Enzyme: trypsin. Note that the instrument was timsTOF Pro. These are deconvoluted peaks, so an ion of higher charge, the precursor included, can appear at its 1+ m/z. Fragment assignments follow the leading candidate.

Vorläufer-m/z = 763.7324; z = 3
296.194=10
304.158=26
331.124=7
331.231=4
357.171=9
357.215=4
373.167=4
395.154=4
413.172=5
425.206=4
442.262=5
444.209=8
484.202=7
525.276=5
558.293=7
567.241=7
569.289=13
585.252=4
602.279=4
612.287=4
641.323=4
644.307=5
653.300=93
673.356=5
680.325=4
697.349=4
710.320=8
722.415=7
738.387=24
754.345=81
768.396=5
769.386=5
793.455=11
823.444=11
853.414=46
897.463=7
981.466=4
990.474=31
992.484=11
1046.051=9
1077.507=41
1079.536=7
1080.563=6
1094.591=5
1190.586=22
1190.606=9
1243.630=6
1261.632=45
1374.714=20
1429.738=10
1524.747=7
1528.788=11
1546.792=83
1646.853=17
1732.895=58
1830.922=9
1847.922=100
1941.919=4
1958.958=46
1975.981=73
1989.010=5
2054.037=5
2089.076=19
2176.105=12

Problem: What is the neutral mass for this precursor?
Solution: 2288.175 Da, found by subtracting 1.00728 from the m/z and multiplying the difference by 3.

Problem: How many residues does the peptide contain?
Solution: It has 21 residues.

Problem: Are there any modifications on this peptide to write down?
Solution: The answer is no.

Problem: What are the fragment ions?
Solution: 304.158: y2+; 653.300: y5+; 754.345: y6+; 853.414: y7+; 990.474: y8+; 1077.507: y9+; 1190.586: y10+; 1261.632: y11+; 1374.714: y12+; 738.387: y13++; 1546.792: y14+; 823.444: y15++; 1732.895: y16+; 1847.922: y17+; 1975.981: y18+; 2089.076: y19+; 2176.105: y20+; 442.262: b4+; 1243.630: y11-H2O+; 1528.788: y14-H2O+; 1830.922: y17-NH3+; 1958.958: y18-NH3+; 1079.536: y20-H2O++; 296.194: b3-H2O+; 897.463: b9-H2O+; 331.124: internal QDS; 357.215: internal ATLA; 444.209: internal SLQD

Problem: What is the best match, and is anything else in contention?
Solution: LSLQDSVATLALSHVTPHDER (99%)

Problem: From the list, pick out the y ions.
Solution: y2, y5, y6, y7, y8, y9, y10, y11, y12, y13, y14, y15, y16, y17, y18, y19 and y20.